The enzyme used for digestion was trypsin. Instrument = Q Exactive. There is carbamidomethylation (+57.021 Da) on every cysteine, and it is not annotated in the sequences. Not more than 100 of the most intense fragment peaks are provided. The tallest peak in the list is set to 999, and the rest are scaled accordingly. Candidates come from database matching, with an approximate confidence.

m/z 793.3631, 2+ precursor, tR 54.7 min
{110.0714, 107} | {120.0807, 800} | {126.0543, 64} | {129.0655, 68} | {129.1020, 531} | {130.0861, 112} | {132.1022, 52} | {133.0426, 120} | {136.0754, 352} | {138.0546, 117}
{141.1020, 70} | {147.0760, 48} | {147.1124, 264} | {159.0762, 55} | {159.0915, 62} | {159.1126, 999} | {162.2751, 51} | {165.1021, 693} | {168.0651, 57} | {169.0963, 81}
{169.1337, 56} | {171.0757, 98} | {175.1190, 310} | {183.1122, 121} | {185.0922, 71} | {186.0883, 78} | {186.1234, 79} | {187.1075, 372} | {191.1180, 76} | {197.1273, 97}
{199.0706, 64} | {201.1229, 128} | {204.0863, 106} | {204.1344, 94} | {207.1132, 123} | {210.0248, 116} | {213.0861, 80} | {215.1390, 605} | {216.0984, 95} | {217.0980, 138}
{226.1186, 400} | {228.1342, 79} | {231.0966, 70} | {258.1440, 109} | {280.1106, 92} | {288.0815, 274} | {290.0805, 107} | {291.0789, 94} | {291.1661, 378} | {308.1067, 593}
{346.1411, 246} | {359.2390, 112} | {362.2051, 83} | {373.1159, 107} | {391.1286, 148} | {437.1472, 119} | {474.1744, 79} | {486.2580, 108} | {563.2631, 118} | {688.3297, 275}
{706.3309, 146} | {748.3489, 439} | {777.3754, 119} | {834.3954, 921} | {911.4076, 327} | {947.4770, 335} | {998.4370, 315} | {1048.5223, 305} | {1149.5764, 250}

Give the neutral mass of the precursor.
Neutral mass = 2 × (m/z − 1.00728) = 1584.712 Da.

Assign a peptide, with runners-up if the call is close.
FCETTIGATNEASGK
Estimated probability: 99%

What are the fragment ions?
mz,ion
834.3954,y9
120.0807,imm F
308.1067,b2
129.1020,y1-H2O
291.1661,y3
187.1075,y2-NH3
947.4770,y10
1048.5223,y11
688.3297,y7-H2O
147.1124,y1
1149.5764,y12
391.1286,int(CET)
706.3309,y7
133.0426,imm C(cam)
777.3754,y8
437.1472,b3
130.0861,y1-NH3
373.1159,int(CET-H2O)
216.0984,int(ASG)
204.1344,y2
280.1106,a2
362.2051,y4
186.1234,y2-H2O

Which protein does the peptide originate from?
Glycerol-3-phosphate dehydrogenase [NAD(+)] (gpd1c, Q7T3H5), residues 161 to 175.

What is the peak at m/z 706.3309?
m/z 706.3309, ion y7, the last 7 residues (TNEASGK), charge 1+.